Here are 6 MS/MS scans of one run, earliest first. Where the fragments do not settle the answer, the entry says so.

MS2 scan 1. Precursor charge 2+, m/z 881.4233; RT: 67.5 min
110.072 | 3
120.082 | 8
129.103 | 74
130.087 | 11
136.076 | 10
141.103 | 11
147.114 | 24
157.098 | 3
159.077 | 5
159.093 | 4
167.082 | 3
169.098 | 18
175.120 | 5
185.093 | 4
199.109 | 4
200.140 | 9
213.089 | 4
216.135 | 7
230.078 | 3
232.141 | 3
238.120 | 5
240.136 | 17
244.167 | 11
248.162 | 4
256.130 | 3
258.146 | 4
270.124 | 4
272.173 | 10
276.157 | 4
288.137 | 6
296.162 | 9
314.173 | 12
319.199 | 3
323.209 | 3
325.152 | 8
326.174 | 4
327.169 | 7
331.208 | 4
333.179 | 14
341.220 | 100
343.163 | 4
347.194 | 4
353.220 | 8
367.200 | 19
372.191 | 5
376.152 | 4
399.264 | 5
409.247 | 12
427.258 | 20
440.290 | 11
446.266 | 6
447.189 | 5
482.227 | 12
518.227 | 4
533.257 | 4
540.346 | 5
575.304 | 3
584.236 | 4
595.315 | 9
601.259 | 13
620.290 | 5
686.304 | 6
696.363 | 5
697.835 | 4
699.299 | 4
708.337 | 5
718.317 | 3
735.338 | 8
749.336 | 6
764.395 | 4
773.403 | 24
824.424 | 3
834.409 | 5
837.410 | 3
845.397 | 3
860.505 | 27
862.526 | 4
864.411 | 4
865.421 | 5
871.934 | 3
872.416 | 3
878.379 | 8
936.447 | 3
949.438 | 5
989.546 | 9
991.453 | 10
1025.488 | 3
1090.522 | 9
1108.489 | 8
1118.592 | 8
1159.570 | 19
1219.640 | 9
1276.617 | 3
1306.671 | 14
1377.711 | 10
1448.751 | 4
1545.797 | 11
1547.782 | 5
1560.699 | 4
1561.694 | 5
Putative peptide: AKGDNDPLDVC[+57.0215]EIGEK as its M+2 isotope
ID confidence: confident
Matched intensity: 28%
Cleavages seen: 11 of 15
Protein match: Inorganic pyrophosphatase (IPP1, P83777)
Organism: Candida albicans
Marked peaks:
y1	147.114
y2	276.157
y3	333.179
y4	446.266
y5	575.304
y6	735.338
y7	834.409
y8	949.438
y10	1159.570
y14	1560.699
b2	200.140
b4	372.191
b6	601.259
b10	1025.488
y1-18	129.103
y1-17	130.087
y2-18	258.146
y6-17	718.317
y12-17(2+)	686.304
b3-17	240.136
b6-17	584.236
y14 M+1	1561.694

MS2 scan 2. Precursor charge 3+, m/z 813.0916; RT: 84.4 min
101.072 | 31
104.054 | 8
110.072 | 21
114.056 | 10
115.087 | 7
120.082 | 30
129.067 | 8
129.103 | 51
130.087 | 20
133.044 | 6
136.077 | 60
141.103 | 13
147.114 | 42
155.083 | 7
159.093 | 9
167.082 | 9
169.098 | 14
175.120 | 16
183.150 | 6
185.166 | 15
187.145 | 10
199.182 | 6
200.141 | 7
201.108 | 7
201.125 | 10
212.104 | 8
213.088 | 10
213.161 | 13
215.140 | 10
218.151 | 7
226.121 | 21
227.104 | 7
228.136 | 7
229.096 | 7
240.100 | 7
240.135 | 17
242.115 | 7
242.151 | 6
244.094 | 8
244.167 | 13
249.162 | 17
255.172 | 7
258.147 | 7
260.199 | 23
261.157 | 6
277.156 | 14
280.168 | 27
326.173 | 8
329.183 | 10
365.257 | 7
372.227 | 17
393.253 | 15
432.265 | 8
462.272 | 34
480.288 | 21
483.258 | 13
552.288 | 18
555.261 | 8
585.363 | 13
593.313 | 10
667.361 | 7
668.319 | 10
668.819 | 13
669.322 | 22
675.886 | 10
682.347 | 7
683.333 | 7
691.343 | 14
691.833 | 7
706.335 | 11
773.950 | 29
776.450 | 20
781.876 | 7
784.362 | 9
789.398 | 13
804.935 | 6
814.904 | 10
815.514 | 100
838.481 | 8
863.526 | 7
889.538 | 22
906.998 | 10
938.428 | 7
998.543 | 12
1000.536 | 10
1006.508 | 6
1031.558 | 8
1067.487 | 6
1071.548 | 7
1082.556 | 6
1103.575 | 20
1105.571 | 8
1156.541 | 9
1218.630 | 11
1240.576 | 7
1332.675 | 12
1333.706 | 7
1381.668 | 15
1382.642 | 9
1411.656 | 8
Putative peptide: VYRPLFIVDDNPDSETKGELK as its M+2 isotope
ID confidence: leaning
Competing matches: VYRPLFIVDDN[+0.9840]PDSETKGELK as its M+1 isotope, doubtful
Protein match: DNA-directed RNA polymerase subunit beta (CAALFM_C101590CA, Q5A8Y5)
Organism: Candida albicans
Marked peaks, taking the likeliest candidate:
y1	147.114
y2	260.199
y9	1006.508
y10	1103.575
y10(2+)	552.288
b6	776.450
b7	889.538
b11	1332.675
y1-18	129.103
y1-17	130.087
imm F	120.082
imm Y	136.077

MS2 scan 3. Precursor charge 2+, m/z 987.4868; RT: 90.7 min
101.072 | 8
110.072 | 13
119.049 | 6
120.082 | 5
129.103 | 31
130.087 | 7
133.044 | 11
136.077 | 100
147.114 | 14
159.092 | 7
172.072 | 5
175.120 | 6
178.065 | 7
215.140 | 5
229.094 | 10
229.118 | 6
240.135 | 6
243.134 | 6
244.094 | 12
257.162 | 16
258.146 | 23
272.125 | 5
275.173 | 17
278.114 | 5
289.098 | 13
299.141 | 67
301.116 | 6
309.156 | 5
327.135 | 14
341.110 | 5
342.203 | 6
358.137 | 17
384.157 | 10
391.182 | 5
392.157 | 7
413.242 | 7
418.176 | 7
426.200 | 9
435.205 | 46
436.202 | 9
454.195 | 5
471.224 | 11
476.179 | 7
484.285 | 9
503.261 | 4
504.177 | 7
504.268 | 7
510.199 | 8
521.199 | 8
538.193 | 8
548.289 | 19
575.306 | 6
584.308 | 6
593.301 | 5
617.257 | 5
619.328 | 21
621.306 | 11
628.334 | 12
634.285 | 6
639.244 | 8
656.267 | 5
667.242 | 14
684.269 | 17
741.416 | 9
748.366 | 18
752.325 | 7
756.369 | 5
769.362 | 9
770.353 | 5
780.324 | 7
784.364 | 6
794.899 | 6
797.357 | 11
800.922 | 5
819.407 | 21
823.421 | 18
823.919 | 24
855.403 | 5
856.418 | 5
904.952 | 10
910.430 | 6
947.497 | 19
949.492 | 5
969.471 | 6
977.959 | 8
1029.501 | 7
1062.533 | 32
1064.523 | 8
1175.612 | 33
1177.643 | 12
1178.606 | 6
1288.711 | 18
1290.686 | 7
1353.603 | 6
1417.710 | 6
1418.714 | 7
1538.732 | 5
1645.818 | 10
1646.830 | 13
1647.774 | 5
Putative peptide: YYGGNEIIDKAEALC[+57.0215]QK as its M+2 isotope
ID confidence: confident
Matched intensity: 70%
Cleavages seen: 14 of 16
Marked peaks:
y1	147.114
y2	275.173
y3	435.205
y4	548.289
y5	619.328
y6	748.366
y7	819.407
y8	947.497
y9	1062.533
y10	1175.612
y11	1288.711
y14(2+)	794.899
y15	1645.818
y15(2+)	823.421
y16(2+)	904.952
b2	327.135
b3	384.157
b6	684.269
b7	797.357
b8	910.430
y1-18	129.103
y1-17	130.087
y2-18	257.162
y2-17	258.146
y3-17	418.176
b5-17	538.193
b6-17	667.242
b7-17	780.324
a2	299.141
a6	656.267
precursor-17(2+)	977.959
int(GN)	172.072
int(EI-28)	215.140
int(GGN)	229.094
int(ID)	229.118
int(EI)	243.134
int(NE)	244.094
int(AEA)	272.125
int(YGG)	278.114
int(C[+57.0215]Q)	289.098
int(GNE)	301.116
int(IID)	342.203
int(GGNE)	358.137
int(YGGN)	392.157
imm Q	101.072
imm C(cam)	133.044
imm Y	136.077
y15(2+) M+1	823.919
y15 M+1	1646.830

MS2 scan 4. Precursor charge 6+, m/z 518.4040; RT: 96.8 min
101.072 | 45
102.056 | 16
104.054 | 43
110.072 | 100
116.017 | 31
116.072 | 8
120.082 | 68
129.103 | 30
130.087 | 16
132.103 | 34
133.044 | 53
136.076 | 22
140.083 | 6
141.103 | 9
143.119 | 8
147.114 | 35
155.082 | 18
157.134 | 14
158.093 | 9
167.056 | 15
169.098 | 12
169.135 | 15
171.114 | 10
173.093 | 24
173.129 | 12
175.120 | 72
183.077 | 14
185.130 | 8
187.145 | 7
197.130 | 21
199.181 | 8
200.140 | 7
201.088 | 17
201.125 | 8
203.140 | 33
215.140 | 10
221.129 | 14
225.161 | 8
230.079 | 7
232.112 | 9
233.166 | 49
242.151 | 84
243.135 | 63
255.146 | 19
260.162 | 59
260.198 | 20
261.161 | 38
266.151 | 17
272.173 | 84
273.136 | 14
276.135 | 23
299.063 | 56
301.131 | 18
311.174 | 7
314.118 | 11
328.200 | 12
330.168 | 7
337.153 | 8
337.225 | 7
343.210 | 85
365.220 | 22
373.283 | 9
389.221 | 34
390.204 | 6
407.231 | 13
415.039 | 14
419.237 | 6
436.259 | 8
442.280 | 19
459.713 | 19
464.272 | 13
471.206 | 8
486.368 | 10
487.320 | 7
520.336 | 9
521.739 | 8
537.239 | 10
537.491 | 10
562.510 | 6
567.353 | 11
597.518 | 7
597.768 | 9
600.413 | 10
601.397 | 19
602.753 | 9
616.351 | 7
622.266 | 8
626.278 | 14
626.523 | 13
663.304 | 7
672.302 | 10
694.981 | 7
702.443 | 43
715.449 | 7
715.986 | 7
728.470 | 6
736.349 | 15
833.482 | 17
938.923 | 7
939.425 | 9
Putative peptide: HYKEDC[+57.0215]IEEFFHLQHC[+57.0215]VNDC[+57.0215]VAPR as its M+2 isotope
ID confidence: leaning
Marked peaks:
y1	175.120
y2	272.173
y3	343.210
y4	442.280
b2	301.131
b5(2+)	337.153
b9(2+)	602.753
b14(2+)	938.923
y1-17	158.093
y2-17	255.146
a2	273.136
imm Q	101.072
imm E	102.056
imm H	110.072
imm F	120.082
imm C(cam)	133.044
imm Y	136.076
b14(2+) M+1	939.425

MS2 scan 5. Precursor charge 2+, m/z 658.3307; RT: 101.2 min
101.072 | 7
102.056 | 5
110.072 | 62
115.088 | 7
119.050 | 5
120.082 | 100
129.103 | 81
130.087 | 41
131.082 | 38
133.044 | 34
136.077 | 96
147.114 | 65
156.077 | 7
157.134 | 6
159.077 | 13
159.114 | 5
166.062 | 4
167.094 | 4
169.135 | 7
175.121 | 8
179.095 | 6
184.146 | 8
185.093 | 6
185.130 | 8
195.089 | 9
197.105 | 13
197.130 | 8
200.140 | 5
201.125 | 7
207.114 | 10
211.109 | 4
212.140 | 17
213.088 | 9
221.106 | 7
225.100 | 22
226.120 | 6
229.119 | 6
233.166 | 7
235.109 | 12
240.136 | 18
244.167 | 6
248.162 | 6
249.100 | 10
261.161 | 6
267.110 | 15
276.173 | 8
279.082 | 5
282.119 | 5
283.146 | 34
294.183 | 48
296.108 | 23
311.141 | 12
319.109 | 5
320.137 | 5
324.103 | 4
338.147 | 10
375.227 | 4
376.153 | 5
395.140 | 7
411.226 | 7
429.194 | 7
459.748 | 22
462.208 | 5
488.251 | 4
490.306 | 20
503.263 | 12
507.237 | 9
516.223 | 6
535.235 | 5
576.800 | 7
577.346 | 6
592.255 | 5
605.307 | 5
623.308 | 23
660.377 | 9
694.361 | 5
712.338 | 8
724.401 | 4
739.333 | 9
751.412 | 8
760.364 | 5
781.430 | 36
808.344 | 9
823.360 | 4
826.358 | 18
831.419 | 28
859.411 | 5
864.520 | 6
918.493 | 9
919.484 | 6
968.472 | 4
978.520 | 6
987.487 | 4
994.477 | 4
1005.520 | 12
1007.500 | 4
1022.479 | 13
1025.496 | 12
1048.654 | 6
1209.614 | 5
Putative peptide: YFSHGFSPVFK
ID confidence: confident
Matched intensity: 60%
Cleavages seen: 9 of 10
Protein match: Ketol-acid reductoisomerase, mitochondrial (ILV5, A0A1D8PPG7)
Organism: Candida albicans
Marked peaks:
y1	147.114
y2	294.183
y4	490.306
y6	724.401
y7	781.430
y8	918.493
y8(2+)	459.748
y9	1005.520
y9(2+)	503.263
y10(2+)	576.800
b2	311.141
b4	535.235
b5	592.255
b7	826.358
b8(2+)	462.208
b9	1022.479
y1-18	129.103
y1-17	130.087
y2-18	276.173
b7-18	808.344
a2	283.146
a4	507.237
int(HG-28)	167.094
int(PV-28)	169.135
int(SP)	185.093
int(HG)	195.089
int(SH-28)	197.105
int(PV)	197.130
int(FS-28)	207.114
int(SH)	225.100
int(FS)	235.109
int(SHG)	282.119
int(FSHG)	429.194
imm H	110.072
imm F	120.082
imm Y	136.077

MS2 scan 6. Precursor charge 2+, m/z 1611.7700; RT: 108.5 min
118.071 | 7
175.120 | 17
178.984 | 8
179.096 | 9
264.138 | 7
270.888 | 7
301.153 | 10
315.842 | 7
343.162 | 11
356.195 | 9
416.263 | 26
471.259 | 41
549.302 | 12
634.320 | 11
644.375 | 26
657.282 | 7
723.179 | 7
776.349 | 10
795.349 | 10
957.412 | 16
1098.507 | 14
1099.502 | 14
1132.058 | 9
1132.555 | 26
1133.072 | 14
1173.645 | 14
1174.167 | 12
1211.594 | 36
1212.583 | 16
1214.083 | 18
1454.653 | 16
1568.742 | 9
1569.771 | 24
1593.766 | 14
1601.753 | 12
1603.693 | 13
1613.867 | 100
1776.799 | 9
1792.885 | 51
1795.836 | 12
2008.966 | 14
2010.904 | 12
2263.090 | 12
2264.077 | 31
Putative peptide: VSNMSFQYPGTSKPQIQDINFQC[+57.0215]SLSSR as its M+3 isotope
ID confidence: leaning
Competing matches: VSNMSFQYPGTSKPQIQ[+0.9840]DINFQC[+57.0215]SLSSR as its M+2 isotope, doubtful
Protein match: Elongation factor 3 (CEF3, P25997)
Organism: Candida albicans
Marked peaks, taking the likeliest candidate:
y1	175.120
y5	549.302
y9	1098.507
y10	1211.594
y12	1454.653
y15	1792.885
y20	2263.090
y20(2+)	1132.058
b3	301.153
b8	957.412
b18	2008.966
b7-18	776.349
precursor-17(2+)	1601.753
int(DIN)	343.162
int(PGTSK)	471.259
y9 M+1	1099.502
y20(2+) M+1	1132.555
y20 M+1	2264.077

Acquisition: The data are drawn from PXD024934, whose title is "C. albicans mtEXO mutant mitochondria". The sample is from Candida albicans. Sample details: material: isolated mitochondria; extract: FASP trypsin digest. Digested with trypsin. Which instrument and fragmentation? LTQ Orbitrap Elite and HCD.